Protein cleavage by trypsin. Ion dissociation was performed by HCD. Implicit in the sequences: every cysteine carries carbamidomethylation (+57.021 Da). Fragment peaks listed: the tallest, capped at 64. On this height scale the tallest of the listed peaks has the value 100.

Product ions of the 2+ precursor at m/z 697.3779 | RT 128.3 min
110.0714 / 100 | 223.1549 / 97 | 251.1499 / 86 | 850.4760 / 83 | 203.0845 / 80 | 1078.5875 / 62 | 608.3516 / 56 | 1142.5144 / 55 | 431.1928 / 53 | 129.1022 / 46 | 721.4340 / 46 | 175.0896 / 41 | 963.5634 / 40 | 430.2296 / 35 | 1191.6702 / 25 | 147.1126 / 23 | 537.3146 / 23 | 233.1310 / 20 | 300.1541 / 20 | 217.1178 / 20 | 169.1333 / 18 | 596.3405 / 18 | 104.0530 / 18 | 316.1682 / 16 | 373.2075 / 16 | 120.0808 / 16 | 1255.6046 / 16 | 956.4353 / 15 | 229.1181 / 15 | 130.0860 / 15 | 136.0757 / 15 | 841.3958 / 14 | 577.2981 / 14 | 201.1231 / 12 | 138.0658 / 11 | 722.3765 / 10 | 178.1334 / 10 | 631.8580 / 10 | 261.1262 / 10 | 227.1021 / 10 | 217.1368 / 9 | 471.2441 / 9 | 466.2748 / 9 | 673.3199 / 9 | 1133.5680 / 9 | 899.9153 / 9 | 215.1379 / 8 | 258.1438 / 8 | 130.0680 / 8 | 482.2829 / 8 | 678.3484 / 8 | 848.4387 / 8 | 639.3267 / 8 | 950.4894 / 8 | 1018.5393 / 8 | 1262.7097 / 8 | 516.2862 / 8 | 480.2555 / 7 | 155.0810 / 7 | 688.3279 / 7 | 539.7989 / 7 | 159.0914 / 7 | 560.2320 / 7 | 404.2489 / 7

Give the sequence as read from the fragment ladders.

Since the precursor at m/z 697.3779 has charge 2+, its neutral mass is 1392.741 Da.

Reading the y ions from the C-terminus, with water plus a proton (19.018) as the start:
y1 147.1126: +128.0948 = K
y3 466.2748: +319.1622 = a gap that fits R + Y (order open)
y4 537.3146: +71.0398 = A
y5 608.3516: +71.0370 = A
y6 721.4340: +113.0824 = L/I
y7 850.4760: +129.0420 = E
y8 963.5634: +113.0874 = L/I
y9 1078.5875: +115.0241 = D
y10 1191.6702: +113.0827 = L/I
y11 1262.7097: +71.0395 = A
Step from the final y ion to the whole peptide (MH+): 131.04 = M

b series, read from the N-terminus, starting from a proton (1.007):
b2 203.0845: +202.0772 = a gap that fits A + M, or D + S, or T + T (order open)
b3 316.1682: +113.0837 = L/I
b4 431.1928: +115.0246 = D
b6 673.3199: +242.1271 = a gap that fits E + L/I, or K + N (order open)

What the steps support is MALDLELAA<gap 319.1622>K; they leave the rest open. Read L as L or I.

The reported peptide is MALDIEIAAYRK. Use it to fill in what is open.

Gap 319.1622 -> YR (319.164)
Total: 1392.744 Da calculated, 1392.741 Da from the precursor.

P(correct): 99%
Peak assignments: 147.1126: y1, 466.2748: y3, 537.3146: y4, 608.3516: y5, 721.4340: y6, 850.4760: y7, 963.5634: y8, 482.2829: y8++, 1078.5875: y9, 539.7989: y9++, 1191.6702: y10, 596.3405: y10++, 1262.7097: y11, 631.8580: y11++, 203.0845: b2, 316.1682: b3, 431.1928: b4, 673.3199: b6, 129.1022: y1-H2O, 130.0860: y1-NH3, 175.0896: a2, 201.1231: int. LD-CO, 229.1181: int. LD, 300.1541: int. ALD, 471.2441: int. LDIE, 104.0530: imm M, 136.0757: imm Y
Another precursor seems to contribute: HLWDYTFGPEK [z=2] - 251.1499: b2, 373.2075: y3, 430.2296: y4, 577.2981: y5, 678.3484: y6, 956.4353: y8, 1142.5144: y9, 1255.6046: y10